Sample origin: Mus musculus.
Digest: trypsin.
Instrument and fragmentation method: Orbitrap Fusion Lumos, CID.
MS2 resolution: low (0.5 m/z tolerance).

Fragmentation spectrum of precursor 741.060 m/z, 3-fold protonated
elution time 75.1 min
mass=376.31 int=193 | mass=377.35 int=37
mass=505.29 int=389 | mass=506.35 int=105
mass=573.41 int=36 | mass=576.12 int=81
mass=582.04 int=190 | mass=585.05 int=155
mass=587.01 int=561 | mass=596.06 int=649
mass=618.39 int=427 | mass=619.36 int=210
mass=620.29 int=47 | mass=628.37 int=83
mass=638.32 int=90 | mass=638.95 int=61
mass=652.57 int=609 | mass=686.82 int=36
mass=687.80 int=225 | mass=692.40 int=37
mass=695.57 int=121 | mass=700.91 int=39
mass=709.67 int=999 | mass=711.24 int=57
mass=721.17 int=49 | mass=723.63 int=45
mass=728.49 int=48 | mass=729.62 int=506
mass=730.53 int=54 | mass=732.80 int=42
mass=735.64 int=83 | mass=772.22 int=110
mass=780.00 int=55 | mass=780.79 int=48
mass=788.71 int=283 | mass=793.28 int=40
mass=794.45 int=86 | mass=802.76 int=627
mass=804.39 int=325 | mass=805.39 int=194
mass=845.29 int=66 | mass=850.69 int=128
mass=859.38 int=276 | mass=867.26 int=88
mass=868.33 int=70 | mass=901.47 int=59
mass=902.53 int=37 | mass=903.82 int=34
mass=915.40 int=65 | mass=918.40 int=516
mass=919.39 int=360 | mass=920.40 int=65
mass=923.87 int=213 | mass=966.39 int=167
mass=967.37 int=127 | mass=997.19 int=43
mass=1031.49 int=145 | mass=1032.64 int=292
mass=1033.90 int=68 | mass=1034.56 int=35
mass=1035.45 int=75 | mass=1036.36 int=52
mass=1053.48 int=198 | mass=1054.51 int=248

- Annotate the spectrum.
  {"376.31": "y1+", "377.35": "y1+ isotope", "505.29": "y2+", "506.35": "y2+ isotope", "585.05": "y7++", "596.06": "b7++", "618.39": "y3+", "619.36": "y3+ isotope", "628.37": "y8++", "652.57": "b8++", "709.67": "b9++", "711.24": "a3+", "802.76": "b10++", "804.39": "y4+", "805.39": "y4+ isotope", "859.38": "b11++", "867.26": "b4+", "901.47": "y5-NH3+", "902.53": "y5-NH3+ isotope", "918.40": "y5+", "919.39": "y5+ isotope", "923.87": "b12++", "966.39": "b5+", "967.37": "b5+ isotope", "1031.49": "y6+", "1035.45": "b6-H2O+", "1036.36": "b6-H2O+ isotope", "1053.48": "b6+"}

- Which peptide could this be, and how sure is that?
  (+229.16)-WC(+57.02)YQVSHLNWLEK(+229.16)
ID confidence: confident, 99%

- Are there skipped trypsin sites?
  No missed sites.

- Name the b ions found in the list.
  b4, b5, b6, b7, b8, b9, b10, b11 and b12.

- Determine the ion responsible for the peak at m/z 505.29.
  m/z 505.29 is assigned as y2+, that is, the last 2 residues (EK), charge 1+.